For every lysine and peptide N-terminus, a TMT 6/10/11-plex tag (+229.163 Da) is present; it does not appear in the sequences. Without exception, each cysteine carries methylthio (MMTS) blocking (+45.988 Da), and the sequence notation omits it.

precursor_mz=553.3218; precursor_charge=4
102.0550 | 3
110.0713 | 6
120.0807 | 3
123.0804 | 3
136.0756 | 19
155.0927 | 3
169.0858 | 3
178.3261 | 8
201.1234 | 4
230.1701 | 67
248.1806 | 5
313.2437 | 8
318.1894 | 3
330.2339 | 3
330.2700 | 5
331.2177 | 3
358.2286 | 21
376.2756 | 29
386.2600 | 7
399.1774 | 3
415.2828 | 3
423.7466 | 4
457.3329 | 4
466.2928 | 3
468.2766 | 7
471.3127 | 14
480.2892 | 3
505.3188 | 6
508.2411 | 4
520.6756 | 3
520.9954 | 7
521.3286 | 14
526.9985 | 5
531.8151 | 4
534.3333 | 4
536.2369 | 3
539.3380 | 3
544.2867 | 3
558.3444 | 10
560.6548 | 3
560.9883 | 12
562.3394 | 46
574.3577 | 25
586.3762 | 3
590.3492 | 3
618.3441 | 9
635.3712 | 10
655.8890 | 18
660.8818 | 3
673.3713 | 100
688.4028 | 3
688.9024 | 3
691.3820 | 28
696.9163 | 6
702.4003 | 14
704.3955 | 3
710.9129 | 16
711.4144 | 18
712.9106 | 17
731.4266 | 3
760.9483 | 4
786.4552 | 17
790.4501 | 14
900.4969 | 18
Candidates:
1) QLSDLNYKVEGEK	firm, 99%
PTMs: only the fixed ones | Bonds covered: 12 of 12 | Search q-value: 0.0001 | Residues the ladder does not order: none
Explained peaks: 376.2756 is y1+, 505.3188 is y2+, 562.3394 is y3+, 691.3820 is y4+, 790.4501 is y5+, 574.3577 is y6++, 655.8890 is y7++, 712.9106 is y8++, 358.2286 is b1+, 471.3127 is b2+, 558.3444 is b3+, 673.3713 is b4+, 786.4552 is b5+, 900.4969 is b6+, 710.9129 is b8++, 704.3955 is y8-NH3++, 702.4003 is b8-NH3++, 330.2339 is a1+, 201.1234 is int. LS, 457.3329 is int. KV, 521.3286 is int. YK, 586.3762 is int. KVE, 635.3712 is int. NYK, 102.0550 is imm E, 136.0756 is imm Y, 230.1701 is intact tag, 711.4144 is b8++ iso1

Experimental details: The sample material stems from Mus musculus. Experimental condition: strain: C57BL/6J; material: quadriceps muscle; extract: TiO2 phosphopeptide enrichment (acetyl-lysine flow-through); sex: male; mixed groups: young, aged, aged + Corylin, pooled reference. Digestion of the proteins employed trypsin. The mass spectrometer was Orbitrap Fusion Lumos.